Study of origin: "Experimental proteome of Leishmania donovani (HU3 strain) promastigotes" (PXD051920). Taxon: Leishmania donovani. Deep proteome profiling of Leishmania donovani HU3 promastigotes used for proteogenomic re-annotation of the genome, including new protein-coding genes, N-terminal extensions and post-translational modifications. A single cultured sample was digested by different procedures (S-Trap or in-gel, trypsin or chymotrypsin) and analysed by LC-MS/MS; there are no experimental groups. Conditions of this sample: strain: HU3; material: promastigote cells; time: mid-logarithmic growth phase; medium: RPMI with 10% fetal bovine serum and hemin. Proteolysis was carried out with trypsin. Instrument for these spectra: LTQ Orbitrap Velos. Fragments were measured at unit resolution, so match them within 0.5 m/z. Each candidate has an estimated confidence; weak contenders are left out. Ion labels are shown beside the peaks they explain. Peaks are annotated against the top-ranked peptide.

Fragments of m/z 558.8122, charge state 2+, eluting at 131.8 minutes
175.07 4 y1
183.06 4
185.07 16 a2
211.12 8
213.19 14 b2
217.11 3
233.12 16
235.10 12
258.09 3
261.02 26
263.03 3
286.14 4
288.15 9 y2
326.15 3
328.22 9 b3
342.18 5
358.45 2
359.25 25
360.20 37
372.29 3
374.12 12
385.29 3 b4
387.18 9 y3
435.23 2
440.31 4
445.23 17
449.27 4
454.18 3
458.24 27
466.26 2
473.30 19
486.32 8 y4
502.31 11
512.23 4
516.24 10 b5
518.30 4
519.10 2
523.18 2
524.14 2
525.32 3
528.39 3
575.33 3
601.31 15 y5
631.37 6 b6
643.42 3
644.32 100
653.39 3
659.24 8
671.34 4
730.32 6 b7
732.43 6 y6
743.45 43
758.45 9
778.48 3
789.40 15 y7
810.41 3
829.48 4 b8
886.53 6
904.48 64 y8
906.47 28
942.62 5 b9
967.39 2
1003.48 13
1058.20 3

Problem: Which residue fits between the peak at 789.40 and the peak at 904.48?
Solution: Delta = 115.08; match: aspartate (D) (residue mass 115.03).

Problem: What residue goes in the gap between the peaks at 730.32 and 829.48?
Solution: The peaks are 99.16 apart, matching valine (V) with residue mass 99.07.

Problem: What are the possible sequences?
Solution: VLDGMDVVLR
Probability correct: 0.98

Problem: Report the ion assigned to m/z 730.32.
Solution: What appears at m/z 730.32 is b7, namely the first 7 residues (VLDGMDV), charge 1+.

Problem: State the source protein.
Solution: Peptidyl-prolyl cis-trans isomerase (CGC20_20290, A0A3S5H5N2), residues 154 to 163; the same sequence is also encoded elsewhere (other genes: 1).

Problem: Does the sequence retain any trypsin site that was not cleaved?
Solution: None were missed.

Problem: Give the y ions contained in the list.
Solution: y1, y2, y3, y4, y5, y6, y7 and y8.